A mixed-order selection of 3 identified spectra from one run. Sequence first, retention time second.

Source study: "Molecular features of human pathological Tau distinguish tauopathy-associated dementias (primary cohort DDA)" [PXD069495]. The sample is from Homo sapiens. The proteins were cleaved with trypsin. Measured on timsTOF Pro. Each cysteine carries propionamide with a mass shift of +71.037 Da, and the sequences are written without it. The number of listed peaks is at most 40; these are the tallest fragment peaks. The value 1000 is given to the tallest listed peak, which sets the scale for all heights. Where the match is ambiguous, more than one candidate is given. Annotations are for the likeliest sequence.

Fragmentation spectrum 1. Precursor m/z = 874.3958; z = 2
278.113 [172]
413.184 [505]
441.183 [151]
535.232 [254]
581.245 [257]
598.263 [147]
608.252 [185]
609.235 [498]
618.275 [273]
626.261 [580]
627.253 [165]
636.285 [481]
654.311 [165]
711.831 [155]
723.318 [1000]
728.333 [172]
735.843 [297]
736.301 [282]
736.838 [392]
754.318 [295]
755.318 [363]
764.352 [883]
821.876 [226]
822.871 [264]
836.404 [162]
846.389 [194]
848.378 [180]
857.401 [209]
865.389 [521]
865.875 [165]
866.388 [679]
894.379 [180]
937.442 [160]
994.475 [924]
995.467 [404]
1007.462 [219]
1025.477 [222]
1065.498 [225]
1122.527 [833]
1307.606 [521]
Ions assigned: 535.23 y5; 636.29 y6; 723.32 y7; 836.40 y8; 937.44 y9; 994.48 y10; 1065.50 y11; 1122.53 y12; 1307.61 y14; 654.31 y14++; 735.84 y15++; 764.35 y16++; 278.11 b3; 441.18 b4; 626.26 b6; 754.32 b8; 1025.48 b11; 821.88 b17++; 618.28 y6-H2O; 608.25 b6-H2O; 609.24 b6-NH3; 736.30 b8-H2O; 894.38 b10-H2O; 1007.46 b11-H2O; 413.18 a4; 598.26 a6; 865.39 parent-H2O++; 865.88 parent-NH3++
Peptide matches:
1) GYGYGQGAGTLSTDKGES | 99%
Retention time: 32.1 min

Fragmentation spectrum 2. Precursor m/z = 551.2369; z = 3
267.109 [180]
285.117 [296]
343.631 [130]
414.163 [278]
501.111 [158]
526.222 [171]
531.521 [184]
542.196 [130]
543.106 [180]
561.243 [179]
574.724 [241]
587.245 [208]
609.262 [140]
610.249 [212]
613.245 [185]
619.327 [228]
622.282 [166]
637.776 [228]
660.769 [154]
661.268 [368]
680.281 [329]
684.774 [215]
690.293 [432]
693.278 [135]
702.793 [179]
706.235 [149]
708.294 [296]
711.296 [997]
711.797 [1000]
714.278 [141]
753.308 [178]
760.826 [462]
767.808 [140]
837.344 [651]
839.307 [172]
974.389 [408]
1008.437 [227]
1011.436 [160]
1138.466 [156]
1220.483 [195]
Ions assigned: 285.12 y2; 414.16 y3; 708.29 y5; 837.34 y6; 974.39 y7; 574.72 y8++; 610.25 y9++; 660.77 y10++; 711.30 y11++; 760.83 y12++; 267.11 y2-H2O; 690.29 y5-H2O; 561.24 HEFF internal; 711.80 y11++ isotope
Peptide matches:
1) MVTTACHEFFEHE | 99%
Retention time: 42.9 min

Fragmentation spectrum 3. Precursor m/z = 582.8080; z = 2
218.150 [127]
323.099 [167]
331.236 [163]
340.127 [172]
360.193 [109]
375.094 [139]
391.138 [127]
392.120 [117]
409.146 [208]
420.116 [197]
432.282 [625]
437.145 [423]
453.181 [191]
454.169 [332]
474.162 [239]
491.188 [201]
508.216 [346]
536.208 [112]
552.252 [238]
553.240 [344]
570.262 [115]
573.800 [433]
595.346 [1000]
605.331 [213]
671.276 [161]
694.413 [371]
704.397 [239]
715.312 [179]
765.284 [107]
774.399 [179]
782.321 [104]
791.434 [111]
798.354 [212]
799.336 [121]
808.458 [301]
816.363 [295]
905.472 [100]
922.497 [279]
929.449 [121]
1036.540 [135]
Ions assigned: 218.15 y2; 331.24 y3; 432.28 y4; 595.35 y5; 694.41 y6; 808.46 y7; 922.50 y8; 1036.54 y9; 570.26 b5; 791.43 y7-NH3; 905.47 y8-NH3; 340.13 b3-NH3; 453.18 b4-H2O; 454.17 b4-NH3; 552.25 b5-H2O; 553.24 b5-NH3; 715.31 b6-H2O; 816.36 b7-H2O; 929.45 b8-H2O; 573.80 parent-H2O++
Peptide matches:
1) QNNNVYTIAK | 99%
Retention time: 22.9 min